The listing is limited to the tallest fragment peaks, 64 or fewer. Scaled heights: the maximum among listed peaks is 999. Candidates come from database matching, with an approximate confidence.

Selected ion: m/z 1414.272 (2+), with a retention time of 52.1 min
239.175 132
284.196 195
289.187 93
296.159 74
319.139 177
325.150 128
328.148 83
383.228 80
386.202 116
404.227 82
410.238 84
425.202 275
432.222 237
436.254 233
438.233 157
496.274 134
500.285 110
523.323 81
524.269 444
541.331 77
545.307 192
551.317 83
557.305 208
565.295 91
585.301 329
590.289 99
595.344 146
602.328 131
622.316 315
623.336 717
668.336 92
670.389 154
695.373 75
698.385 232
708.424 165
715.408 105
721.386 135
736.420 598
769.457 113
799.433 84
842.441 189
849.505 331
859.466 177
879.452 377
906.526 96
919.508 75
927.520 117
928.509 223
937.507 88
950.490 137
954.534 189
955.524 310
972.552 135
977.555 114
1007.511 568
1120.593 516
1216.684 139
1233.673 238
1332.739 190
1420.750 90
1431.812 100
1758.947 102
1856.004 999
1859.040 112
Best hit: GLLFGNITGVPPTEVVILGAGTVGEFAAK
Conf.: 0.99
PTMs: none
Calculated monoisotopic mass: 2826.5531 Da
Explained intensity: 65%
Bond coverage: 17 of 28
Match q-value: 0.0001
Protein: alanine dehydrogenase (Fjoh_2909, A5FFU7)
Protein positions: 185-213
Protein's organism: Flavobacterium johnsoniae
Observed mass: 2826.529 Da
Order taken from the database: G1-L3, F4-N6, T8-V10, P12-E14, G21-T22, A27-K29
Peak assignments:
284.196  b3
289.187  y3
296.159  internal-PPT
319.139  internal-FGN
328.148  internal-PTE
386.202  internal-GNIT
425.202  internal-PPTE
432.222  internal-LFGN
436.254  y4
524.269  internal-PPTEV
565.295  y5
585.301  b6-NH3
602.328  b6
622.316  y6
623.336  internal-PPTEVV
698.385  b7-NH3
715.408  b7
721.386  y7
799.433  b8-NH3
879.452  y9
919.508  y19-H2O++
928.509  y19++
950.490  y10
954.534  b10-H2O
955.524  b10-NH3
972.552  b10
1007.511  y11
1120.593  y12
1233.673  y13
1332.739  y14
1431.812  y15
1758.947  y18
1856.004  y19

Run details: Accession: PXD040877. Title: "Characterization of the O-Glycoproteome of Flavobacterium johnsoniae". Taxon: Flavobacterium johnsoniae UW101. Sample conditions: strain: UW101; material: soluble fraction; extract: SDS-PAGE gel bands, trypsin digest. The enzyme used for digestion was trypsin. The measurements were made on Orbitrap Fusion Lumos.